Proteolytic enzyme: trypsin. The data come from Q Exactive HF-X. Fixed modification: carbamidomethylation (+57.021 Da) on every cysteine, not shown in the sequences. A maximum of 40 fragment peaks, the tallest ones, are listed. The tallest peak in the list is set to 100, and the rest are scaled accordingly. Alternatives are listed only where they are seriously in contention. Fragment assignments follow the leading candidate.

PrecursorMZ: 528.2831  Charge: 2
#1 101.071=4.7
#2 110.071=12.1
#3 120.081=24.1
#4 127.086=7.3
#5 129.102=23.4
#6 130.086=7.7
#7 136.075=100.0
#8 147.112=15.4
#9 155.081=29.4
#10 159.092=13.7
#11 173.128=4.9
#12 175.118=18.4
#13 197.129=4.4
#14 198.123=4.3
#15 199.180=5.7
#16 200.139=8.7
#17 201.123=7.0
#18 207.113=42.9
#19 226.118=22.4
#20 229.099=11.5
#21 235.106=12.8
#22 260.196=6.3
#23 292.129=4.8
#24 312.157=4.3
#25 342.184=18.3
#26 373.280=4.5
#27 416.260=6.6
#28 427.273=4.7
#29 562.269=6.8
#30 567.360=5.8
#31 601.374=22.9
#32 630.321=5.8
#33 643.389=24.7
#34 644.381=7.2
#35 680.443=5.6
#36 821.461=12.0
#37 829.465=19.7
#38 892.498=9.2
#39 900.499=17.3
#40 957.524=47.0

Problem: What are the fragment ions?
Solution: 147.112: y1; 260.196: y2; 373.280: y3; 601.374: y5; 821.461: y7; 892.498: y8; 235.106: b2; 292.129: b3; 129.102: y1-H2O; 130.086: y1-NH3; 207.113: a2; 342.184: internal-PML; 136.075: immonium Y

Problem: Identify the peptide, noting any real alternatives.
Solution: YAGYPMLIK - 0.99

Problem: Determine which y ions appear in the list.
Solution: y1, y2, y3, y5, y7 and y8.

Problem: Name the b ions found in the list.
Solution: b2 and b3.

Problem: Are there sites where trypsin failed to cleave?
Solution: Missed cleavages: none.